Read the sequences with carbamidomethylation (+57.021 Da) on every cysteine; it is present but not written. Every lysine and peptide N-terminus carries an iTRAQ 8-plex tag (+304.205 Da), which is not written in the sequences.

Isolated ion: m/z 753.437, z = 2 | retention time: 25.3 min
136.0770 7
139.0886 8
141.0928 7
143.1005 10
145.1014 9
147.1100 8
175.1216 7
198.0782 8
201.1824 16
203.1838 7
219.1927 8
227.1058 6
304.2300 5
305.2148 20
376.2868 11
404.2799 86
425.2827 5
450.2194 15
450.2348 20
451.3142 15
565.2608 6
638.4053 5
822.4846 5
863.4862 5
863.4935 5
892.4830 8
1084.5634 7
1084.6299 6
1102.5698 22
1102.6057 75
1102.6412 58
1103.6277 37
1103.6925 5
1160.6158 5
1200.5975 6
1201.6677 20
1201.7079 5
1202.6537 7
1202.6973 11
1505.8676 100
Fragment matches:
ion	m/z
y(1) +R	175.1216
y(4) +TSS	450.2348
y(5) +D	565.2608
y(8) +TII	892.4830
y(10) +PI	1102.6057
b(1) +V	404.2799
a(1)	376.2868
cleaved tag	305.2148
Likeliest peptide: VPITIIDTSSR
Confidence: 99%
PTMs: only the fixed ones
Chemical formula: C59[13C]7H116N17[15N]O21
Monoisotopic mass: 1504.8768 Da
Explained intensity: 34%

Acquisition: Taxonomy: Arachis hypogaea. Sample details: run type: fraction series; material: shell; extract: high-pH reversed-phase peptide fraction; itraq channels: mixed treatment conditions. Proteins were proteolysed with trypsin. MS/MS acquired on TripleTOF 5600.